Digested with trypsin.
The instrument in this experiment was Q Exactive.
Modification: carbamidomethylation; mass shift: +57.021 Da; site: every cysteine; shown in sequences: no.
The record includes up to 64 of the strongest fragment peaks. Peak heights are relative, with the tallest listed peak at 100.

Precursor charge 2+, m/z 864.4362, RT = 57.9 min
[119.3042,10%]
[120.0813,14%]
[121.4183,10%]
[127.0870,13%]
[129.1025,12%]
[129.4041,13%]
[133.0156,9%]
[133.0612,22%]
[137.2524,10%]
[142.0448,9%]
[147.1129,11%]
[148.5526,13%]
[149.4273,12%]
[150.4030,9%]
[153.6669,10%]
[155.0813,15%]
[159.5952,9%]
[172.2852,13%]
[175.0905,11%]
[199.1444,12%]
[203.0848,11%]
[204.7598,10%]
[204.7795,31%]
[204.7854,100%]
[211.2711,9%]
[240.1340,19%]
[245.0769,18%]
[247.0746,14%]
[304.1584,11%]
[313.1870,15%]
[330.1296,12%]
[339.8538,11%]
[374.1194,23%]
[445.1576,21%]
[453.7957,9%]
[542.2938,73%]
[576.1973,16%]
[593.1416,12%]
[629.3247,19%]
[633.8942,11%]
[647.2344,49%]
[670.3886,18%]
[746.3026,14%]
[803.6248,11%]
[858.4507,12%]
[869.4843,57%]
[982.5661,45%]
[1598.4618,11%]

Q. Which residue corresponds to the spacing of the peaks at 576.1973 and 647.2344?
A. The gap is 71.0371, which matches alanine (A), residue mass 71.0371.

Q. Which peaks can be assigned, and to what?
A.
133.0612  y1
175.0905  a2
203.0848  b2
313.1870  internal IAQ
330.1296  internal EEA
374.1194  internal DEE
445.1576  internal DEEA
542.2938  y5
576.1973  b5
647.2344  b6
670.3886  y6
746.3026  b7
869.4843  y8
982.5661  y9

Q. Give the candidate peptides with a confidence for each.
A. AMDEEAVIAQKPLQAN [99%]